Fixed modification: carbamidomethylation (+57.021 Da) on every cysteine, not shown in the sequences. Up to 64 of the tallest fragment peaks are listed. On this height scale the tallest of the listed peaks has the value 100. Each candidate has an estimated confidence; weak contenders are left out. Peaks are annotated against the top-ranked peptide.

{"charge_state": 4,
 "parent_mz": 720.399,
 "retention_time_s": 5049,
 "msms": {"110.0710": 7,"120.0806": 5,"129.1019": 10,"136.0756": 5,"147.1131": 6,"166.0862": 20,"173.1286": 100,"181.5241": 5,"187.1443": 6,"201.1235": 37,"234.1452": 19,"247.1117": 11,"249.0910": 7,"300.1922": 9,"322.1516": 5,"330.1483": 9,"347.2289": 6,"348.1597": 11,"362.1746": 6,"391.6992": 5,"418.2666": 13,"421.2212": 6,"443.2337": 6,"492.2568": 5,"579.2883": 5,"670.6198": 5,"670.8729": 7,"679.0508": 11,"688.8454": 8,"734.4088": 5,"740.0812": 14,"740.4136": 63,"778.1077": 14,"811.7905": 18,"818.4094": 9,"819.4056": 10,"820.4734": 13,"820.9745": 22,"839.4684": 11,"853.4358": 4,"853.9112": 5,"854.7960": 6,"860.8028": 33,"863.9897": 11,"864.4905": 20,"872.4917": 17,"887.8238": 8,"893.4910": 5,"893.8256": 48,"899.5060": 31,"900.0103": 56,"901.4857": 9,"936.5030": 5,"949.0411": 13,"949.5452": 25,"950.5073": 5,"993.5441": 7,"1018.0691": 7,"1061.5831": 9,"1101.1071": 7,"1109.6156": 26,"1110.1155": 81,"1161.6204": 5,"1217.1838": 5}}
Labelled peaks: 147.1131 y1 | 234.1452 y2 | 347.2289 y3 | 418.2666 y4 | 820.4734 y16²⁺ | 863.9897 y17²⁺ | 899.5060 y18²⁺ | 949.0411 y19²⁺ | 1109.6156 y22²⁺ | 740.0812 y22³⁺ | 893.4910 y26³⁺ | 201.1235 b2 | 300.1922 b3 | 129.1019 y1-H2O | 1101.1071 y22-NH3²⁺ | 173.1286 a2 | 247.1117 int(VM[+15.9949]) | 249.0910 int(M[+15.9949]T) | 322.1516 int(PSH) | 330.1483 int(VM[+15.9949]T-H2O) | 348.1597 int(VM[+15.9949]T) | 362.1746 int(M[+15.9949]TI) | 421.2212 int(PSHV) | 492.2568 int(PSHVA) | 579.2883 int(PSHVAS) | 110.0710 Imm-H | 820.9745 y16²⁺ isotope | 864.4905 y17²⁺ isotope | 900.0103 y18²⁺ isotope | 949.5452 y19²⁺ isotope
Best match: TVVM[+15.9949]TIPSHVASPLLRPLSSTAADALSK - 90%
PTMs: oxidation on M4 | Chemical formula: C126H216N34O40S | Calculated monoisotopic mass: 2877.5634 Da | Share of listed intensity explained: 53% | Cleavages seen: 11 of 27 | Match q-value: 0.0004 | Taxon: Pisum sativum | Measured neutral mass: 2877.567 Da

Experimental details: Organism(s): Lathyrus oleraceus. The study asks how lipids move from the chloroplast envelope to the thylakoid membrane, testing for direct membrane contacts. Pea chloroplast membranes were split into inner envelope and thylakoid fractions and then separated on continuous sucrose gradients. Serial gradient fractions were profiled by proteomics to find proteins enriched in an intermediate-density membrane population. The sample: material: chloroplast membrane fraction; extract: sucrose gradient membrane fraction, in-gel tryptic digest. The protein sample was treated with trypsin for digestion. Spectra were acquired on Orbitrap Eclipse.